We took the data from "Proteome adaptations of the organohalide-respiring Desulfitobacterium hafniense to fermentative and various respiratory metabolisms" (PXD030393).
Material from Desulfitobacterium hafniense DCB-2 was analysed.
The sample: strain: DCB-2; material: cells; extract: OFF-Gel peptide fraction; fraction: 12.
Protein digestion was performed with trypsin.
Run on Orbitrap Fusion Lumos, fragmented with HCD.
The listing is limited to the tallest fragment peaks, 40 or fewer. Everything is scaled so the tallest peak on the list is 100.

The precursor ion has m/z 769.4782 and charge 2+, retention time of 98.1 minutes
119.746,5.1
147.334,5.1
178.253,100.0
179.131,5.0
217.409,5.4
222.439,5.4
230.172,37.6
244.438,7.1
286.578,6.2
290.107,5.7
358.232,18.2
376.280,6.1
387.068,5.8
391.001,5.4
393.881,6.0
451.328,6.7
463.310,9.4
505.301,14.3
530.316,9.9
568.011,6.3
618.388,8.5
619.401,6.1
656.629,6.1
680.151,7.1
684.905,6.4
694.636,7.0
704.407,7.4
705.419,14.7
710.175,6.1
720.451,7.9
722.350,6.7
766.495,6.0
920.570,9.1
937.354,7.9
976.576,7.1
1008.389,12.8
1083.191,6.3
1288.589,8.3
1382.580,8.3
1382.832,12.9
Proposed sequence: (+229.16)-QFLSLTGVSK(+229.16), probability 99%
Modifications: a TMT 6/10/11-plex tag on the N-terminus and a TMT 6/10/11-plex tag on K10; Error: +8.9 ppm; Share of listed intensity explained: 32%; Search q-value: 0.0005; Taxon: Desulfitobacterium hafniense; Order not shown by the fragments: none
Fragment assignments: cleaved tag (230.172) | b1 (358.232) | y1 (376.280) | y2 (463.310) | b2 (505.301) | b3 (618.388) | y4 (619.401) | b4 (705.419) | y5 (720.451) | y7 (920.570) | b7 (976.576)